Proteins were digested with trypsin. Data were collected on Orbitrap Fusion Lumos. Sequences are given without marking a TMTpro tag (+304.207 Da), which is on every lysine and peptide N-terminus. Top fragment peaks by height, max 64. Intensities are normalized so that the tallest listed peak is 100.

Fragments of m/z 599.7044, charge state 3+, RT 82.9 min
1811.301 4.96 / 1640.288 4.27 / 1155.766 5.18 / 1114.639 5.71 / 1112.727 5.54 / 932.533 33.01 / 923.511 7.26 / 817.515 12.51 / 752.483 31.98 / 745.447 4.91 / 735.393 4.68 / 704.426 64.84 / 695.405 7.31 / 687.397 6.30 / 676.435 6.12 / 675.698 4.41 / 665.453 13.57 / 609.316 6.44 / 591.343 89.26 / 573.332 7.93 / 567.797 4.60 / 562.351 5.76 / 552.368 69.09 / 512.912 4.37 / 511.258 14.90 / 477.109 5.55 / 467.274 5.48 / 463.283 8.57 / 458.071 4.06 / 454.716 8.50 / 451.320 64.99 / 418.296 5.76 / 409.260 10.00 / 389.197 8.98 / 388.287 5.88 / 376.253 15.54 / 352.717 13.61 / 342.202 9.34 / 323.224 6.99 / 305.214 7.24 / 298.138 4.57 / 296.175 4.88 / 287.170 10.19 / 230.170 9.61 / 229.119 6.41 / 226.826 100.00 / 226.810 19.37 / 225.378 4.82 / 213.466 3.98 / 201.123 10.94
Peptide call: ASQLLDISLTK (secure)
PTMs: only the fixed ones | Chemical formula: C68[13C]14H143N15[15N]4O24 | Calculated mass: 1796.0904 Da
Fragment ions: 591.343 [b3], 552.368 [y2], 451.320 [y1], 704.426 [b4], 932.533 [b6], 752.483 [y4], 376.253 [b1], 665.453 [y3], 817.515 [b5], 201.123 [internal IS], 342.202 [internal LLD], 463.283 [b2], 573.332 [b3-H2O], 305.214 [tag ion], 229.119 [internal LD], 687.397 [b4-NH3], 676.435 [a4], 1114.639 [b8-H2O]